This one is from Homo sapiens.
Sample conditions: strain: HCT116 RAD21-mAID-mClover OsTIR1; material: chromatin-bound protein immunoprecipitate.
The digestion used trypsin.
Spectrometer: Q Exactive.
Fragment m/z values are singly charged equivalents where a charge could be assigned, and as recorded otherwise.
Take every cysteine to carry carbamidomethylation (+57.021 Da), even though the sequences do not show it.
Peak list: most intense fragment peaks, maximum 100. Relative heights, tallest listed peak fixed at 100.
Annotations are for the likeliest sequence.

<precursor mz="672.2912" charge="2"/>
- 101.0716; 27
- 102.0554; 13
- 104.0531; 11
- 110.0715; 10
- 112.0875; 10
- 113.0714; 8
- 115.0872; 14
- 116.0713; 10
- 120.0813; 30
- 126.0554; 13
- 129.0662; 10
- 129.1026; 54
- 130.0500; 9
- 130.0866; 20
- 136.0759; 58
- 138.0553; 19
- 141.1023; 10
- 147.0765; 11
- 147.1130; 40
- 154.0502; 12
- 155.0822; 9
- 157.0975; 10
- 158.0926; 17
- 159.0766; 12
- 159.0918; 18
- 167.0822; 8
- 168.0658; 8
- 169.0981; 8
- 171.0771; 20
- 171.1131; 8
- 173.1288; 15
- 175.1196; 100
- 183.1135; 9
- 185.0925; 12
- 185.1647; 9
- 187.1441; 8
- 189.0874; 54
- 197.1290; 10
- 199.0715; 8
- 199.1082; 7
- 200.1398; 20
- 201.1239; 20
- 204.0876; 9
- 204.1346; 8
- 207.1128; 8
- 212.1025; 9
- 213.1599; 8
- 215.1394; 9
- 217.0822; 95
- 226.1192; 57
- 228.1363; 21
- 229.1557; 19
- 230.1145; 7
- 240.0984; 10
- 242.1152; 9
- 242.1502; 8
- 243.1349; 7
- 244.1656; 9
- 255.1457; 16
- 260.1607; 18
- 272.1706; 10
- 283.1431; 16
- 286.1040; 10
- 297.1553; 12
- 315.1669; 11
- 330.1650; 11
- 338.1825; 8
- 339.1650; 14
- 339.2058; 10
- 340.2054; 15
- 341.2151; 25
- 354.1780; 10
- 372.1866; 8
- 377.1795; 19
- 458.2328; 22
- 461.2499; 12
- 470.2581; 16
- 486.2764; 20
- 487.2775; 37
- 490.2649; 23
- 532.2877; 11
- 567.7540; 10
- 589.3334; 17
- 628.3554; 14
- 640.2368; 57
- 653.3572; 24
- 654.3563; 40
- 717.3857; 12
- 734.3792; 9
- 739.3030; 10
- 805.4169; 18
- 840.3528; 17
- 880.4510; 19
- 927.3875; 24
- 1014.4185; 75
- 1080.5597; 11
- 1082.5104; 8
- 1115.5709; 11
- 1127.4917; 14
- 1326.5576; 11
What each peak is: 640.2368 is y6 | 739.3030 is y7 | 840.3528 is y8 | 927.3875 is y9 | 1014.4185 is y10 | 1127.4917 is y11 | 217.0822 is b2 | 330.1650 is b3 | 199.0715 is b2-H2O | 189.0874 is a2 | 101.0716 is immonium Q | 102.0554 is immonium E | 104.0531 is immonium M
Candidate sequences:
1) SEISSTVPQGGME plus a sodium ion in place of a proton (+21.982 Da), site not determined (very likely)
Protein's organism: Homo sapiens